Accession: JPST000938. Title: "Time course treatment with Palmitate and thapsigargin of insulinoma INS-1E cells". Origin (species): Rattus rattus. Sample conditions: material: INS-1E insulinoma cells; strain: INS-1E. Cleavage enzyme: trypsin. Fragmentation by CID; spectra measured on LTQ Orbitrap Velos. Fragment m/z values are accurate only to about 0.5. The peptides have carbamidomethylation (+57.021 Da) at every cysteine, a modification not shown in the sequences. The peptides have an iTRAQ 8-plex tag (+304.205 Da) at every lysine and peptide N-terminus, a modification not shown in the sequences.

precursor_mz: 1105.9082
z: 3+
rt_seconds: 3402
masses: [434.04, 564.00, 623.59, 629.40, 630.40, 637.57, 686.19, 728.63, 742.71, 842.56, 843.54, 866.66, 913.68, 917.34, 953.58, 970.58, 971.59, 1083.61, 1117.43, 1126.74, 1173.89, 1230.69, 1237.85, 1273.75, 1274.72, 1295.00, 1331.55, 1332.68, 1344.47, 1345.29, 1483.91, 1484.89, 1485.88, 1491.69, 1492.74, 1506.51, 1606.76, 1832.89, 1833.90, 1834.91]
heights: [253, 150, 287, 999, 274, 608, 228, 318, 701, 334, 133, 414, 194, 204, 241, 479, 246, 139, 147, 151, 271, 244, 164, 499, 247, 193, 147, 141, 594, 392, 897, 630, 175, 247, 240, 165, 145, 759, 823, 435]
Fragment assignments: 434.04 b2++ | 564.00 b4++ | 629.40 y5 | 630.40 y5 isotope | 637.57 b5++ | 686.19 b6++ | 728.63 y6 | 742.71 b7++ | 842.56 y7 | 843.54 y7 isotope | 866.66 b2 | 917.34 y15++ | 953.58 y8-NH3 | 970.58 y8 | 971.59 y8 isotope | 1083.61 y9 | 1117.43 b13++ | 1126.74 b4 | 1173.89 b14++ | 1230.69 y10 | 1237.85 b15++ | 1273.75 b5 | 1274.72 b5 isotope | 1295.00 b16++ | 1344.47 b17++ | 1483.91 b7 | 1484.89 b7 isotope | 1491.69 y12 | 1492.74 y12 isotope | 1606.76 y13 | 1832.89 y15 | 1833.90 y15 isotope
Possible peptides:
1. EKPYFPIPEDCTFIQNVPLEDR, probability 0.99
Calculated monoisotopic mass: 3314.7107 Da
Mass error: -2.4 ppm
Explained intensity: 86%
Protein: Heterogeneous nuclear ribonucleoprotein U (Hnrnpu, Q6IMY8)
Residues: 437-458